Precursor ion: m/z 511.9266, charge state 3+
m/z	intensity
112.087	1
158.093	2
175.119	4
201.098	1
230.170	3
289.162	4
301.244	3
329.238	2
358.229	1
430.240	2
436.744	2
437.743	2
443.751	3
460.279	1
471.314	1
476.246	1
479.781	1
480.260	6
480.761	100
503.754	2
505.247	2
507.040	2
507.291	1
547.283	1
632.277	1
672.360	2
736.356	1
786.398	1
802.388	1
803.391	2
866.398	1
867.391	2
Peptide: (tmt)-QLC(cam)GGNQAATER
Match probability: 90%
Modifications: a TMT 6/10/11-plex tag on the N-terminus and carbamidomethylation on C3 | Molecular formula: C58[13C]4H105N20[15N]O22S | Matched intensity: 10% | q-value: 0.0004 | Protein match: RAN binding protein 10 (Ranbp10, D3Z7Z5) | Residues: 613-624 | Taxon: Rattus norvegicus | Neutral mass: 1532.758 Da | Residues the ladder does not order: C3-Q7, A9-E11
Fragment ions: y1 at 175.119, y4 at 476.246, y5 at 547.283, b1 at 358.229, b2 at 471.314, y1-17 at 158.093, imm R-17 at 112.087, whole tag at 230.170

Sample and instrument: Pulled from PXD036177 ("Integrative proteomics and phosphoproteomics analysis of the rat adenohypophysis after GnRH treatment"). The sample was sourced from Rattus norvegicus. Experimental condition: material: adenohypophysis; multiplexed conditions: negative control and GnRH (gonadorelin) treated. Digestion: trypsin. The instrument in this experiment was Q Exactive HF; ions were fragmented by HCD.